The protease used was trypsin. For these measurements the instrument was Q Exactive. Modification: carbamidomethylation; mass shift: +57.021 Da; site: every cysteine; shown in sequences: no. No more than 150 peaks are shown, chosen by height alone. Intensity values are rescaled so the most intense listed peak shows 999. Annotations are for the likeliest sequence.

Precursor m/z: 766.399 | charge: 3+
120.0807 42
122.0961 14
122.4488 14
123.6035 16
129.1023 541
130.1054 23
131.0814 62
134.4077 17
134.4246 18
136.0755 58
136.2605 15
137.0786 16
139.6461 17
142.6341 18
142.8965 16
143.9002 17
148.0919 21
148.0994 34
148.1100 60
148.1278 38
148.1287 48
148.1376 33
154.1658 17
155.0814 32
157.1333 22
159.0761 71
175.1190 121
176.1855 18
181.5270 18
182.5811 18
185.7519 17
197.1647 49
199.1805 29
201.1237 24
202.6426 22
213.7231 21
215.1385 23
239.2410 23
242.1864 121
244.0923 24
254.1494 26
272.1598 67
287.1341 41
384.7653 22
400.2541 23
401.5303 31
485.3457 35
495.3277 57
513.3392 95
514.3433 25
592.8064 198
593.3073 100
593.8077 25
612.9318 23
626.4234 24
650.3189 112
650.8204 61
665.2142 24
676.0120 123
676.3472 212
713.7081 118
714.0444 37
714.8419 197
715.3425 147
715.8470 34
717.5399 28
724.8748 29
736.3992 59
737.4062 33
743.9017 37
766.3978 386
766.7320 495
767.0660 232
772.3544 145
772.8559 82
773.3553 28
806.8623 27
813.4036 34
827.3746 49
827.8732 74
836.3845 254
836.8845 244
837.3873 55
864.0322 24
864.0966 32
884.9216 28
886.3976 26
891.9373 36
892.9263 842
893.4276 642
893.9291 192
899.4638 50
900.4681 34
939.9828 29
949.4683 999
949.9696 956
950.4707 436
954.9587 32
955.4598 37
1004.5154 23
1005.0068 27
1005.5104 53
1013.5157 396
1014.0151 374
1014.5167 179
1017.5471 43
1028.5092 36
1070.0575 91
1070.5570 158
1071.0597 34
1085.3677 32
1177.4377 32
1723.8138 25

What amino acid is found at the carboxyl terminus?
Arginine, i.e. R.

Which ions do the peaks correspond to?
175.1190 = y1 +R, 736.3992 = y6, 899.4638 = y7 +Y, 1028.5092 = y8 +E, 592.8064 = y9²⁺ +R, 650.3189 = y10²⁺ +D, 714.8419 = y11²⁺ +E, 772.3544 = y12²⁺ +D, 836.3845 = y13²⁺ +Q, 892.9263 = y14²⁺ +L, 949.4683 = y15²⁺ +L, 1013.5157 = y16²⁺ +K, 676.0120 = y16³⁺, 1070.0575 = y17²⁺ +L, 713.7081 = y17³⁺, 159.0761 = b2 +SA, 272.1598 = b3 +L, 400.2541 = b4 +K, 513.3392 = b5 +L, 626.4234 = b6 +L, 287.1341 = y2-NH3, 827.3746 = y13-H2O²⁺, 827.8732 = y13-NH3²⁺, 1004.5154 = y16-H2O²⁺, 254.1494 = b3-H2O, 495.3277 = b5-H2O, 131.0814 = a2, 485.3457 = a5, 766.3978 = precursor³⁺, 242.1864 = int LK, 244.0923 = int QD, 136.0755 = Imm-Y, 137.0786 = Imm-Y 13C, 514.3433 = b5 13C, 593.3073 = y9²⁺ 13C, 593.8077 = y9²⁺ 13C2, 650.8204 = y10²⁺ 13C, 676.3472 = y16³⁺ 13C, 714.0444 = y17³⁺ 13C, 715.3425 = y11²⁺ 13C, 715.8470 = y11²⁺ 13C2, 737.4062 = y6 13C, 766.7320 = precursor³⁺ 13C, 767.0660 = precursor³⁺ 13C2, 772.8559 = y12²⁺ 13C, 773.3553 = y12²⁺ 13C2, 836.8845 = y13²⁺ 13C, 837.3873 = y13²⁺ 13C2, 893.4276 = y14²⁺ 13C, 893.9291 = y14²⁺ 13C2, 900.4681 = y7 13C, 949.9696 = y15²⁺ 13C, 950.4707 = y15²⁺ 13C2, 1014.0151 = y16²⁺ 13C, 1014.5167 = y16²⁺ 13C2, 1070.5570 = y17²⁺ 13C, 1071.0597 = y17²⁺ 13C2

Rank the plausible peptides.
SALKLLQDEDREYGYVIER
Match probability: 0.99